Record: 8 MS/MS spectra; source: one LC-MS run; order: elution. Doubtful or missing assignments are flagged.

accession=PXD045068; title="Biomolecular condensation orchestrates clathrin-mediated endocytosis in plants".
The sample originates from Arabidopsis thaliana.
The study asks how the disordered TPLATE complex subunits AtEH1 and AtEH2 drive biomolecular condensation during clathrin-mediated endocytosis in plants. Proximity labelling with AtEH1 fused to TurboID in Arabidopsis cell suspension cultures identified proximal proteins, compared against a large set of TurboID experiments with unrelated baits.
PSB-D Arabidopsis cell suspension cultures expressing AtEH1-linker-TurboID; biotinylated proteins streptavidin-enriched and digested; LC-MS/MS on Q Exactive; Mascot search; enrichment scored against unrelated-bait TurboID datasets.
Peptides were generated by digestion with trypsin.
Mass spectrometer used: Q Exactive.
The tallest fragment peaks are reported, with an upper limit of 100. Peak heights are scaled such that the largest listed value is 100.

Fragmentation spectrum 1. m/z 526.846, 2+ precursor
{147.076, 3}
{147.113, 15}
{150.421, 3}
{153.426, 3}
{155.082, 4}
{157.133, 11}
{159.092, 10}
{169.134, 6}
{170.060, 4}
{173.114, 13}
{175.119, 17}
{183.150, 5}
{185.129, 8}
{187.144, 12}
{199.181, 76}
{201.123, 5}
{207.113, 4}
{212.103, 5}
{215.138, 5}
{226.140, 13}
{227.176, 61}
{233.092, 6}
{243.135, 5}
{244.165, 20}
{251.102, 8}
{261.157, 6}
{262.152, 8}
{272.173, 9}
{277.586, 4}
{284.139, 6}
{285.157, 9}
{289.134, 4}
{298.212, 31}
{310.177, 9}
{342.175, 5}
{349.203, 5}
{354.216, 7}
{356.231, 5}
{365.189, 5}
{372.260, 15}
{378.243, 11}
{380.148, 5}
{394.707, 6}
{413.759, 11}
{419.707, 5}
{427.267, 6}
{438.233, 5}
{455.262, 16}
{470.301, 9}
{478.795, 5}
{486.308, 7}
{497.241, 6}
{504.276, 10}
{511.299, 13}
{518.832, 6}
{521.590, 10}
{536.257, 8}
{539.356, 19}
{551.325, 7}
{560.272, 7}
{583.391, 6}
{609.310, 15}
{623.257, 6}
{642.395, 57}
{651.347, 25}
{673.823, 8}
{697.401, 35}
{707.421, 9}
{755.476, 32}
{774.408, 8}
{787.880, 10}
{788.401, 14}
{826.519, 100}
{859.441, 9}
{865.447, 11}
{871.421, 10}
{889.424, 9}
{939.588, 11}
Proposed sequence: IALLKAAQPK
Match confidence: 0.60
Neutral mass: 1051.677 Da
Identified fragments:
| m/z | ion |
|---|---|
| 147.113 | y1 |
| 244.165 | y2 |
| 642.395 | y6 |
| 755.476 | y7 |
| 378.243 | y7 2+ |
| 939.588 | y9 |
| 470.301 | y9 2+ |
| 185.129 | b2 |
| 298.212 | b3 |
| 354.216 | y3-H2O |
| 157.133 | a2 |
Another precursor seems to contribute: EQHNNVAHFLESR (3+), giving y1 175.119, y2 262.152, y4 504.276, b5 623.257, y5 651.347, y6 788.401, y7 859.441

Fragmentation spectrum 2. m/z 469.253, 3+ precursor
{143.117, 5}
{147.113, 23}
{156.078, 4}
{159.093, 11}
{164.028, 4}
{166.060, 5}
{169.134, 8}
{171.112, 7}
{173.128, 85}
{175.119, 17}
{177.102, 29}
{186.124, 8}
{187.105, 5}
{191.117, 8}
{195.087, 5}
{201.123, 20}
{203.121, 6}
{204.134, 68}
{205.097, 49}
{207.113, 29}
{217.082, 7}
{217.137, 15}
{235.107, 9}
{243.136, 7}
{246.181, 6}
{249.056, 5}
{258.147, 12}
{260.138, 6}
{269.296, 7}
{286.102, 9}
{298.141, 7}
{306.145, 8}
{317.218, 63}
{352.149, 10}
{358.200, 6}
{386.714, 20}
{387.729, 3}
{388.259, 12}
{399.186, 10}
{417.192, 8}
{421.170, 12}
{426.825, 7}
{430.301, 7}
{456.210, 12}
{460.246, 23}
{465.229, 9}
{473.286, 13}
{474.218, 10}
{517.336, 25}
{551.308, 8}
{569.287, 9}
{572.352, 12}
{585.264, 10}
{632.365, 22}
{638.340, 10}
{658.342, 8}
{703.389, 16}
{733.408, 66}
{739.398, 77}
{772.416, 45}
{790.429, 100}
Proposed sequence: unknown
Neutral mass: 1404.737 Da
Part of the spectrum fits: FGTDSIIGK (2+), giving y1 147.113, y2 204.134, b2 205.097, b3 306.145, y3 317.218, b4 421.170, y4 430.301, y5 517.336, y6 632.365, y7 733.408, y8 790.429

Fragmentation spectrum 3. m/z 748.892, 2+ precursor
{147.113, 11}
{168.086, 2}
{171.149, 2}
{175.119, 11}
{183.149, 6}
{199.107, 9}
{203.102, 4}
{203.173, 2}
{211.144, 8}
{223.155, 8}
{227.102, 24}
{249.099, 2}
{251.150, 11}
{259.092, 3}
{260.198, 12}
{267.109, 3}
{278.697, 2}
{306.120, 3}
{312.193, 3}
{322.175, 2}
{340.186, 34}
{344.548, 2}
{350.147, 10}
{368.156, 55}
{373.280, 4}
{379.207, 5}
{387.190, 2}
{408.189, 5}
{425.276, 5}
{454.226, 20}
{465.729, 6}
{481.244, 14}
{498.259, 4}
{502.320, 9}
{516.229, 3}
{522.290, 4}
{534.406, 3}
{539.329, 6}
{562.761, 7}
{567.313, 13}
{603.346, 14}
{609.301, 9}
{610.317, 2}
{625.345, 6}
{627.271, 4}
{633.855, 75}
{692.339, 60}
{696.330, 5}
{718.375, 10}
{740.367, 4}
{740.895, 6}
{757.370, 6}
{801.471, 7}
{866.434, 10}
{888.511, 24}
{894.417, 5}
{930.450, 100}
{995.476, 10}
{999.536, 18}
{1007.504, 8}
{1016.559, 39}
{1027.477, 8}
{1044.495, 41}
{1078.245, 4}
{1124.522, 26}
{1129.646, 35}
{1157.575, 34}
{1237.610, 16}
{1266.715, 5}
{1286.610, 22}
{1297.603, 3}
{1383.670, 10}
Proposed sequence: unidentified
Neutral mass: 1495.769 Da
Part of the spectrum fits: TEHIQSGLEELIK (2+), giving y1 147.113, y2 260.198, b3 368.156, y3 373.280, b4 481.244, y4 502.320, b5 609.301, b6 696.330, y7 801.471, b8 866.434, b9 995.476, y9 1016.559, b10 1124.522, y10 1129.646, b11 1237.610

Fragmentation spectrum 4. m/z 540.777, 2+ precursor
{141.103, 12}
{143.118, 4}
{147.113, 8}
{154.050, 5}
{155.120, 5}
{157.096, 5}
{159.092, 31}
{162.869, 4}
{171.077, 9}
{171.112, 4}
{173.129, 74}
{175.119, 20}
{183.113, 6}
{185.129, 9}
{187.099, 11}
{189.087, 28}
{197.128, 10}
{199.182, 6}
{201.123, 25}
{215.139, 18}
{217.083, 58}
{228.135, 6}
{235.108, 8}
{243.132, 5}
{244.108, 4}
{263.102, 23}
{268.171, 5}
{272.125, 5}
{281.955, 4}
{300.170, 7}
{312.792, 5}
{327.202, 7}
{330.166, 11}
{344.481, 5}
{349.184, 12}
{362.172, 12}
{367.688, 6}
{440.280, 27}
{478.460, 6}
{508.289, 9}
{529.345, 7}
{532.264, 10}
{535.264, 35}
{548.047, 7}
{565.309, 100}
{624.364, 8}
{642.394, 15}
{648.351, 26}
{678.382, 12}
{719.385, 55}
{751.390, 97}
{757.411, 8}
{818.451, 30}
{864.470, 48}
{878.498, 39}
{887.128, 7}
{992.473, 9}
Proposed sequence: FDVAIWSSR
Match confidence: 0.95
Formula: C50H73N13O14 | Calculated mass: 1079.5400 Da | Matched intensity: 25% | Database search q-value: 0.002 | Neutral mass: 1079.539 Da
Identified fragments:
| m/z | ion |
|---|---|
| 175.119 | y1 |
| 349.184 | y3 |
| 535.264 | y4 |
| 648.351 | y5 |
| 719.385 | y6 |
| 818.451 | y7 |
| 263.102 | b2 |
| 362.172 | b3 |
| 235.108 | a2 |
| 532.264 | parent-NH3 2+ |
| 159.092 | imm(W) |

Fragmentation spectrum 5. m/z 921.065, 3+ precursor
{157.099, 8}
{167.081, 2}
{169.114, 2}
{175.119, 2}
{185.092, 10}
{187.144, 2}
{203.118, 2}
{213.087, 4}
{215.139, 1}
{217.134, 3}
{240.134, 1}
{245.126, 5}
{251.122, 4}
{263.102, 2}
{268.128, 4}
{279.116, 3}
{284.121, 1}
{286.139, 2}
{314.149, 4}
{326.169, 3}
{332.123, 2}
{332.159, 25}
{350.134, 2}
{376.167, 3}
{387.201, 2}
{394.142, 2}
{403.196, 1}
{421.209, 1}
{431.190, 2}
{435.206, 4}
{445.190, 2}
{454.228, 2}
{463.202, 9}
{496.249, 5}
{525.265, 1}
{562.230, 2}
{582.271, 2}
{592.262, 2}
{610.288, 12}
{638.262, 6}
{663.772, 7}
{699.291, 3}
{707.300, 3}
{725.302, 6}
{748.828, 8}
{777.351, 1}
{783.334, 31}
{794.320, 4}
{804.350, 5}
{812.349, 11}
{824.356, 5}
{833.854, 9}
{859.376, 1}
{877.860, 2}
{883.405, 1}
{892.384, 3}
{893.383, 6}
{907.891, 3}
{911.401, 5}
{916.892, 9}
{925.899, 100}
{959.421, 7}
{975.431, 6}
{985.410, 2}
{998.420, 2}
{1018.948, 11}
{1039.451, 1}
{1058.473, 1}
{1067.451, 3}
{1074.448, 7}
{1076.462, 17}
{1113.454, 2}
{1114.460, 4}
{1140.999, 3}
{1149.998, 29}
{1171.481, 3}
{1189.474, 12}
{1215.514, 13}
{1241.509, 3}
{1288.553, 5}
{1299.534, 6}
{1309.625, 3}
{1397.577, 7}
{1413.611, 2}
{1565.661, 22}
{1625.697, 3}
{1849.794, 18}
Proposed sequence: no reliable match
Neutral mass: 2760.173 Da

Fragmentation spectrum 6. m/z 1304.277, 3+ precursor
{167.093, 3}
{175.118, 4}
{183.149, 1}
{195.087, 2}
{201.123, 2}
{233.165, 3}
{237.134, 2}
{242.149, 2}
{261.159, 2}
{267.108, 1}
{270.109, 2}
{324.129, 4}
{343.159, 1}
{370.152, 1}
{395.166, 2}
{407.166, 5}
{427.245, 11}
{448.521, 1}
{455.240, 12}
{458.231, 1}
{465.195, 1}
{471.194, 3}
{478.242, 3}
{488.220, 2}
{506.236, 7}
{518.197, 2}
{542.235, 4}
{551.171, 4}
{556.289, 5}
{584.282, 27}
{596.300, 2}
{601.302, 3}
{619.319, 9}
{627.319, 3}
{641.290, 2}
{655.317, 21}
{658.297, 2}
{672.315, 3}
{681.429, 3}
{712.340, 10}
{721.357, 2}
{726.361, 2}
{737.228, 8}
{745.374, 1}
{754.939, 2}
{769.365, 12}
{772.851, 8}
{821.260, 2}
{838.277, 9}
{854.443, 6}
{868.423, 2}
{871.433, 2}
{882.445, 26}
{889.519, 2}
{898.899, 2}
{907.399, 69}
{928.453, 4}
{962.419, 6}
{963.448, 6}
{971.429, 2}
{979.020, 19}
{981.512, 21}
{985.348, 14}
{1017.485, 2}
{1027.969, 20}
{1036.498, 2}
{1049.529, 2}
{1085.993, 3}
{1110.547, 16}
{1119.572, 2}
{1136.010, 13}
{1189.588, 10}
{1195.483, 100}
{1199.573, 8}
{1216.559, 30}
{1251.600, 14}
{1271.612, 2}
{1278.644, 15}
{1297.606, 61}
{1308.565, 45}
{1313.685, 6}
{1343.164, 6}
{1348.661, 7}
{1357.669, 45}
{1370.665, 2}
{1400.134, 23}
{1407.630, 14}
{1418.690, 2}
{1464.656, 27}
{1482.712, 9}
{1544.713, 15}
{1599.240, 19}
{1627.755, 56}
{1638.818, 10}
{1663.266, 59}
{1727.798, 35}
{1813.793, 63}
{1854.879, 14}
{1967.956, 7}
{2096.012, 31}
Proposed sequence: unassigned
Neutral mass: 3909.809 Da

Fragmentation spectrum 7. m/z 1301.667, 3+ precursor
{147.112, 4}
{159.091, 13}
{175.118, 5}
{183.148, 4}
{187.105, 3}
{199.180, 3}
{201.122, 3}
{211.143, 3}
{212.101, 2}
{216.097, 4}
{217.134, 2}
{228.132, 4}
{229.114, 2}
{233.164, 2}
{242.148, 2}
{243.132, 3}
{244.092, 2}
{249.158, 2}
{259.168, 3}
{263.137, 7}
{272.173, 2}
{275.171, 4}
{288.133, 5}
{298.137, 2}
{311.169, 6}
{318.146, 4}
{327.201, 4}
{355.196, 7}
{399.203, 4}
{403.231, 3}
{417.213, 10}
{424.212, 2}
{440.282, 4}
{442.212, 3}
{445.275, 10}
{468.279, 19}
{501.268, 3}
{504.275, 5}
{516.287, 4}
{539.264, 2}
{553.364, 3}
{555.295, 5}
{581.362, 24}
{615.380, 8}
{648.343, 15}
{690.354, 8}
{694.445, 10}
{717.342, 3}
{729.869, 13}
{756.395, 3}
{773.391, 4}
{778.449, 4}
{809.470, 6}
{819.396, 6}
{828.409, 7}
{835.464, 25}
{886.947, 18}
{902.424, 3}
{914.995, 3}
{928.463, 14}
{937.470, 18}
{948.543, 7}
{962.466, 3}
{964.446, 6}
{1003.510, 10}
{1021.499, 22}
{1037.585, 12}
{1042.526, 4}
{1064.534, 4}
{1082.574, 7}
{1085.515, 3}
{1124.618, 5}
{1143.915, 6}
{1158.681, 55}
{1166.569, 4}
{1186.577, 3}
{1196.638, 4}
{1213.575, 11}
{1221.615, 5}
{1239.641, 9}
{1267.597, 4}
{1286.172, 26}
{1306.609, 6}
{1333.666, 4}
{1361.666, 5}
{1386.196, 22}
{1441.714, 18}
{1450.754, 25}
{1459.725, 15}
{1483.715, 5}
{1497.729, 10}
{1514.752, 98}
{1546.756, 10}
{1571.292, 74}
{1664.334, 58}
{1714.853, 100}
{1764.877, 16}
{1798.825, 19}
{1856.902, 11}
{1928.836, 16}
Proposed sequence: no peptide assigned
Neutral mass: 3901.979 Da

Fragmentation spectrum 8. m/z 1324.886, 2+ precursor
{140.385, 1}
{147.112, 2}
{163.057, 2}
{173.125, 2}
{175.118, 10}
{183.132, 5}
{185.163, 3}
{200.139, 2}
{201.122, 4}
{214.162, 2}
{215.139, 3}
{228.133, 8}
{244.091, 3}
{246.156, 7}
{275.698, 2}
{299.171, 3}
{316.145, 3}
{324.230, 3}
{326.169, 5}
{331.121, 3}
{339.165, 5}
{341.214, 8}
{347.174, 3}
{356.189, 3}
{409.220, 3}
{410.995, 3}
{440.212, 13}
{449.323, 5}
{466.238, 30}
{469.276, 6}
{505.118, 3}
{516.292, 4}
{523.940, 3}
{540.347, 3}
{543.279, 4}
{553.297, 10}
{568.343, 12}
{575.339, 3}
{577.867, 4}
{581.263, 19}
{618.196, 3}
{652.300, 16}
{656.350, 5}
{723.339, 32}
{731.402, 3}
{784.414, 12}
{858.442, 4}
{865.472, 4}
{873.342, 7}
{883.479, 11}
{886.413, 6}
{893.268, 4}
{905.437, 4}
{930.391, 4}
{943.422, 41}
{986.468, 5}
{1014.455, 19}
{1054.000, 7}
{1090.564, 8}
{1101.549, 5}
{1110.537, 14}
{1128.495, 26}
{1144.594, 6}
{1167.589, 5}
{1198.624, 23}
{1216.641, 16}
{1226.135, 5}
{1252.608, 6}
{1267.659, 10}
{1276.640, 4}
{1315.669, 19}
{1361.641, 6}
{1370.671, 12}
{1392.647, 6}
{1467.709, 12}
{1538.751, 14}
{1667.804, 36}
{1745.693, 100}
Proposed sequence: unidentified
Neutral mass: 2647.757 Da